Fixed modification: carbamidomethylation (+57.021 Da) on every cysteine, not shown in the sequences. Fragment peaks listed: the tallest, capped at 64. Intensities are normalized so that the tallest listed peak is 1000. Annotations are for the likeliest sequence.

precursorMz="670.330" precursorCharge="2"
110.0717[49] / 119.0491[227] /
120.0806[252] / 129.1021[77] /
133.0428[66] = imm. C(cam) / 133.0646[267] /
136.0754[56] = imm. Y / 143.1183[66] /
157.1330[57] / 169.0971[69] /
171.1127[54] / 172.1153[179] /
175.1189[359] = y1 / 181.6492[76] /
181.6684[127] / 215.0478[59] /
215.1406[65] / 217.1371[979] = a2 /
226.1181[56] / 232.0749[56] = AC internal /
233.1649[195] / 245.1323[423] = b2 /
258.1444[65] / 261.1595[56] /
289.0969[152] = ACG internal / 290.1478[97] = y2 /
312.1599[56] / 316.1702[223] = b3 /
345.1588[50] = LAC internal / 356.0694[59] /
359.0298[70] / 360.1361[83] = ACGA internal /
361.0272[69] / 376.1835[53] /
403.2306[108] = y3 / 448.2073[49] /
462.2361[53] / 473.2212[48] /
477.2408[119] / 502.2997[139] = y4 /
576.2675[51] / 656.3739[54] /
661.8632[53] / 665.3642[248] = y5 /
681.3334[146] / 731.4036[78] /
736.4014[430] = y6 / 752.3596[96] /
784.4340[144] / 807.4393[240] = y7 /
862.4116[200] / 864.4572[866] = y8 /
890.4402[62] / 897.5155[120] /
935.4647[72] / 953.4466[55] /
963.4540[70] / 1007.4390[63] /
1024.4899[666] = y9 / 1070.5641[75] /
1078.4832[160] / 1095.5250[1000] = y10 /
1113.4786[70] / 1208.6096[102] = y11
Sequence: MLACGAAYVIDR
Confidence: secure, 99%
Close rivals: none
Bond coverage: 11 of 11
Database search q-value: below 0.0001
Protein match: L-cysteine:1D-myo-inositol 2-amino-2-deoxy-alpha-D-glucopyranoside ligase (mshC, P9WJM9)
Measured neutral mass: 1338.645 Da
Order not fixed by the main ion series: none
Looks chimeric with: LRSDAIAGLCNSAGFGTSGR/3 at m/z 670.67, with y5 (477.24), b6 (656.37), y7 (681.33), b8 (784.43), b9 (897.52), y10 (953.45), y11 (1113.48)

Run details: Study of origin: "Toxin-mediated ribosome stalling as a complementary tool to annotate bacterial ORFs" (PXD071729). The material is from Mycobacterium tuberculosis H37Rv. Digestion of the proteins employed trypsin. Instrument for these spectra: Orbitrap Eclipse.